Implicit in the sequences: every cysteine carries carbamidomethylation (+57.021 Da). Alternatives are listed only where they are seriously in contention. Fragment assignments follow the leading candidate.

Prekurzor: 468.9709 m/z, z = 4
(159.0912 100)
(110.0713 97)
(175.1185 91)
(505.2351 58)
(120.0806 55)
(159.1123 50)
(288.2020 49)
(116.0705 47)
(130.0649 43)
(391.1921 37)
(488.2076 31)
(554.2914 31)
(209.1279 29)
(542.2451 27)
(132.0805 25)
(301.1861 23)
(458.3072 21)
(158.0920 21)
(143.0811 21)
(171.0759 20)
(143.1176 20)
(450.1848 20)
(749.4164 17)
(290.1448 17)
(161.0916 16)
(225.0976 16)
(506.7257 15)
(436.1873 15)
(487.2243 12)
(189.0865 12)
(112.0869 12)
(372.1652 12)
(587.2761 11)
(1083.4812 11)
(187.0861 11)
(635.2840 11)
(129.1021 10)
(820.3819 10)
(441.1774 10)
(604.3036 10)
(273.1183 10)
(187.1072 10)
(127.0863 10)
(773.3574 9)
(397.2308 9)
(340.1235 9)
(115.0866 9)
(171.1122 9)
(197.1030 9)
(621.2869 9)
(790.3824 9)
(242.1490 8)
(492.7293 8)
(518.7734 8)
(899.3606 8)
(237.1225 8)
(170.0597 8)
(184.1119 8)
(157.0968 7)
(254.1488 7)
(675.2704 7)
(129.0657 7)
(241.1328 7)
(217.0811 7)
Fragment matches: 175.12 (y1 +R) | 290.14 (y2 +D) | 391.19 (y3 +T) | 505.24 (y4 +N) | 604.30 (y5 +V) | 790.38 (y6 +W) | 189.09 (b2 +ST) | 675.27 (b6) | 899.36 (b8 +SH) | 450.18 (b8++) | 506.73 (b9++ +L) | 1083.48 (b10 +A) | 542.25 (b10++) | 635.28 (b11++ +W) | 158.09 (y1-NH3) | 273.12 (y2-NH3) | 487.22 (y4-H2O) | 488.21 (y4-NH3) | 587.28 (y5-NH3) | 773.36 (y6-NH3) | 171.08 (b2-H2O) | 441.18 (b8-H2O++) | 161.09 (a2) | 197.10 (int(SH-CO)) | 217.08 (int(TD)) | 225.10 (int(SH)) | 340.12 (int(DSH)) | 372.17 (int(SHF)) | 110.07 (imm(H)) | 112.09 (imm(R-NH3)) | 120.08 (imm(F)) | 159.09 (imm(W))
Possible peptides:
1) STDSHFSHLAWVNTDR (confidence 0.99)
Share of listed intensity explained: 59% | Bond coverage: 10 of 15 | Cleavage: one end was not made by the enzyme | Order not shown by the fragments: S1-T2, D3-F6, S7-H8

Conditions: The material is from Brugia malayi. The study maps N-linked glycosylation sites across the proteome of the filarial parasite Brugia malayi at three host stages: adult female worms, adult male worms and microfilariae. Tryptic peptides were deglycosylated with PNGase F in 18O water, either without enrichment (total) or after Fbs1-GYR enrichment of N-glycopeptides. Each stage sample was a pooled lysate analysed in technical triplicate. Sample conditions: material: microfilariae; time: microfilariae; treatment: PNGase F deglycosylation in 18O water; extract: total tryptic peptides (no enrichment). The protein sample was treated with trypsin for digestion. Instrument used: Q Exactive. Fragmentation used: HCD.